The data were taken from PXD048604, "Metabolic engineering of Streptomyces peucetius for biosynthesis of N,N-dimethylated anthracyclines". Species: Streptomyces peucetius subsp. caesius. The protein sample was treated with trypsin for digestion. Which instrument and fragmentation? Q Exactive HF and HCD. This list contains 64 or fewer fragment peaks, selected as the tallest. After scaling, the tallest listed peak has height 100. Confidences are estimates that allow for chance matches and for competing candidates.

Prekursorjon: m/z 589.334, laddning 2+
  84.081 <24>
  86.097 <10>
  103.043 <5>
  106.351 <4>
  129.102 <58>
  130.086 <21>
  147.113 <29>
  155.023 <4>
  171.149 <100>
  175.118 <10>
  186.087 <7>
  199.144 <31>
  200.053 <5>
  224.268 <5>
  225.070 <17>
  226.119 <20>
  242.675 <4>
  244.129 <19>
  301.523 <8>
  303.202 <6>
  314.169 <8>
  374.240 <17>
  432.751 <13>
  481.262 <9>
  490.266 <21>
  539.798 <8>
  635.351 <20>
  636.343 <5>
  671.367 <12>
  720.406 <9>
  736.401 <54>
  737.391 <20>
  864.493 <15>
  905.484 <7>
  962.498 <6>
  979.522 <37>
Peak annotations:
147.113 y1
303.202 y3
374.240 y4
635.351 y6
736.401 y7
864.493 y8
432.751 y8++
979.522 y9
490.266 y9++
539.798 y10++
199.144 b2
314.169 b3
129.102 y1-H2O
130.086 y1-NH3
962.498 y9-NH3
481.262 y9-H2O++
171.149 a2
186.087 internal NA
244.129 internal DK
84.081 immonium K-NH3
Call: VVDKTFNAGVK (near certain, 99%)
PTMs: none | Monoisotopic mass: 1176.6503 Da | Share of listed intensity explained: 78% | Bonds covered: 8 of 10 | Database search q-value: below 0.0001 | Measured neutral mass: 1176.653 Da | Residues whose order the peaks leave open: F6-N7, G9-V10